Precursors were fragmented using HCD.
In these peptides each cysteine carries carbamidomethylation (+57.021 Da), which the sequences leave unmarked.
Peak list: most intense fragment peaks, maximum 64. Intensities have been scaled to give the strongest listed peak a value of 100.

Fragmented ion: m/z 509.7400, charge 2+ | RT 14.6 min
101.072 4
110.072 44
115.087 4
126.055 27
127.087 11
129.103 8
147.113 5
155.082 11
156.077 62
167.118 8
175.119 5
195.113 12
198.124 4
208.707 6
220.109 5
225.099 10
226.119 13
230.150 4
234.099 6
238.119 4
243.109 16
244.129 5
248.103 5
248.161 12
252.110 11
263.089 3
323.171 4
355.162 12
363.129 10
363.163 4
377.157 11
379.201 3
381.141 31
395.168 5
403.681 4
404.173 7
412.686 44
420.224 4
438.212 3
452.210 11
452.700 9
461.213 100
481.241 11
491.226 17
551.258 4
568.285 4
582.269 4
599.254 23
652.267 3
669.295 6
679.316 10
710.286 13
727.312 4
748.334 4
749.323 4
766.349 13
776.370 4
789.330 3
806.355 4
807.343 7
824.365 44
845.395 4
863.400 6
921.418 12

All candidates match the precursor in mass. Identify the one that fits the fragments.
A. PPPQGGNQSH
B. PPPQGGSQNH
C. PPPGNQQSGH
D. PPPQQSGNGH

Option A. Ion matches (b and y): 12 for A, 10 for B, 8 for C and 10 for D.

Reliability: almost certain
Interpreted peaks:
156.077,y1
243.109,y2
599.254,y6
727.312,y7
824.365,y8
412.686,y8(2+)
921.418,y9
461.213,y9(2+)
195.113,b2
420.224,b4
776.370,b8
863.400,b9
225.099,y2-H2O
710.286,y7-NH3
806.355,y8-H2O
807.343,y8-NH3
403.681,y8-H2O(2+)
404.173,y8-NH3(2+)
452.210,y9-H2O(2+)
452.700,y9-NH3(2+)
845.395,b9-H2O
167.118,a2
198.124,internal PQ-CO
226.119,internal PQ
323.171,internal PPQ
551.258,internal PPQGGN
101.072,imm. Q
110.072,imm. H